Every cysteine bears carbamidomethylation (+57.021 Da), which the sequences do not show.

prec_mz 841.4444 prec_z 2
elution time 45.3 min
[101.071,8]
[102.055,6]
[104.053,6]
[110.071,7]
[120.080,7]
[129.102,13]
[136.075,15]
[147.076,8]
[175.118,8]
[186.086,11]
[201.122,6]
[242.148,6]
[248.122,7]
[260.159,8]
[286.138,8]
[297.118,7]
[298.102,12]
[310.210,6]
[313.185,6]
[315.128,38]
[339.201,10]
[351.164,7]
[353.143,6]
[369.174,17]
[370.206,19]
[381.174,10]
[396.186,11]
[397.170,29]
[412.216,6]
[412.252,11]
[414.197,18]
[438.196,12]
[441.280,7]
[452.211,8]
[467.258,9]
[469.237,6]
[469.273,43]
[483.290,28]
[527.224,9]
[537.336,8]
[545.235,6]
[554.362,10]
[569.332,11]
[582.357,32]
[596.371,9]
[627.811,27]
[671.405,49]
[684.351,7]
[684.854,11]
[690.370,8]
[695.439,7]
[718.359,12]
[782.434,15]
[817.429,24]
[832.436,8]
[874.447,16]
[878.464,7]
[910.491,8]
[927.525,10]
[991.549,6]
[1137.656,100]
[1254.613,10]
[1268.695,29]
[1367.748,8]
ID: QGEVMPIQQPSVQIK [90%]
Molecular formula: C73H124N20O23S
Theoretical neutral mass: 1680.8869 Da
Error: -7.5 ppm
Bond coverage: 6 of 14
From protein: 60S ribosomal protein L13 (LOC116297837, A0A6P8I3C7)
Protein positions: 151-165
Observed mass: 1680.874 Da
Peaks accounted for:
  671.405 y6
  927.525 y8
  1137.656 y10
  569.332 y10(2+)
  1268.695 y11
  186.086 b2
  315.128 b3
  414.197 b4
  545.235 b5
  129.102 y1-H2O
  782.434 y7-NH3
  910.491 y8-NH3
  297.118 b3-H2O
  298.102 b3-NH3
  396.186 b4-H2O
  397.170 b4-NH3
  527.224 b5-H2O
  101.071 a1
  832.436 parent-H2O(2+)
  242.148 IQ internal
  286.138 GEV internal
  339.201 PIQ internal
  370.206 IQQ internal
  412.216 QPSV internal
  467.258 PIQQ internal
  102.055 E immonium
  104.053 M immonium

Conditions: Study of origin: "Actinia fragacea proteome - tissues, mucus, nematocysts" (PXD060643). The sample analysed here came from Actinia fragacea. Sample conditions: extract: SDT buffer protein extract, trypsin digest. The protease here was trypsin. Run on Q Exactive HF, fragmented with HCD.